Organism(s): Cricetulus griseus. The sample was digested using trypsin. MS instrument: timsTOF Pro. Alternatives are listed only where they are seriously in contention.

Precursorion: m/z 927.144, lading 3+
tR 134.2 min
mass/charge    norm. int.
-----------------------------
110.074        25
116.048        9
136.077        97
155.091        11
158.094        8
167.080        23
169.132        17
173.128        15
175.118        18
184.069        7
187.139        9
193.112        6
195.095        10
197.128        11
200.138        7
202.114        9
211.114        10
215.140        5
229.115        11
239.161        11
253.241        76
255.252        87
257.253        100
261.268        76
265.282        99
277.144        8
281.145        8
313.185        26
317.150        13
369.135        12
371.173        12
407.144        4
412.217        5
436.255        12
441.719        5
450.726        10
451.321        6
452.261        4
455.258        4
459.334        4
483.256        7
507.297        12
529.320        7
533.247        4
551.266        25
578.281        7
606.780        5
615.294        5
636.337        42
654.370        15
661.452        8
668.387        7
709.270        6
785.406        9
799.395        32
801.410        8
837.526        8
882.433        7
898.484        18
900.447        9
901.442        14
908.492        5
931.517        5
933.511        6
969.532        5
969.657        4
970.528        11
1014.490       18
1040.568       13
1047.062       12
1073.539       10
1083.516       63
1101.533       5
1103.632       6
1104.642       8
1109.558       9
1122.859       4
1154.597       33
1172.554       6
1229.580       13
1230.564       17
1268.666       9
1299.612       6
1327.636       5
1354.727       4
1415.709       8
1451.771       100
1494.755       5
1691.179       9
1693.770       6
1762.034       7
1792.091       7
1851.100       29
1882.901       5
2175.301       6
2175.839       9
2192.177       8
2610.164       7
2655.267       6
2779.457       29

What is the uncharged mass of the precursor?
The m/z less the proton mass (1.00728), all multiplied by 3, is 2778.410 Da.

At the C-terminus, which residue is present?
R (arginine).

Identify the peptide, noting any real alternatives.
* [TMTpro]-MAEYTNSAGVPSLNAALMHTLQR	very strong

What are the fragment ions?
110.074	immonium H
136.077	immonium Y
158.094	y1-17
175.118	y1
412.217	int. PSLN
436.255	b1
483.256	int. PSLNA
507.297	b2
636.337	b3
654.370	y5
785.406	y6
799.395	b4
882.433	b5-18
898.484	y7
900.447	b5
969.532	y8
1014.490	b6
1040.568	y9
1083.516	b7-18
1101.533	b7
1154.597	y10
1172.554	b8
1229.580	b9
1354.727	y12
1451.771	y13

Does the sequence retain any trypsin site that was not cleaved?
Zero.